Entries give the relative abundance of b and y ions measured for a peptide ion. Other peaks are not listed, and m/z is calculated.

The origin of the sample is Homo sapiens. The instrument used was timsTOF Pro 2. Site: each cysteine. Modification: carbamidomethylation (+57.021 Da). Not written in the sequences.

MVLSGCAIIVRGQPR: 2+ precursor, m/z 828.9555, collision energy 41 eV
272.172	546	y2
431.232	172	b4
457.252	172	y4
719.321	999	b7
1044.558	359	b10
1226.679	375	y11
1385.739	328	b13
1482.792	359	b14

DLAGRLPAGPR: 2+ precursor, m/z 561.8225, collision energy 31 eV
497.283	930	y5
513.278	999	b5
610.367	207	y6
626.362	517	b6
766.468	344	y7
851.473	396	b9
948.526	190	b10

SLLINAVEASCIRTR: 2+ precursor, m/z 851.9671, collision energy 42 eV
314.207	999	b3
427.292	999	b4
541.334	588	b5
612.372	985	b6
705.382	547	y5
992.494	164	y8
1091.563	287	y9
1162.600	150	y10

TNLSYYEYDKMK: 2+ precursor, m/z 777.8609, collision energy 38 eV
216.098	680	b2
329.182	172	b3
406.248	95	y3
416.214	663	b4
521.275	336	y4
684.339	362	y5
813.381	198	y6
976.444	233	y7
1139.508	362	y8
1226.540	999	y9
1339.624	439	y10
1453.667	112	y11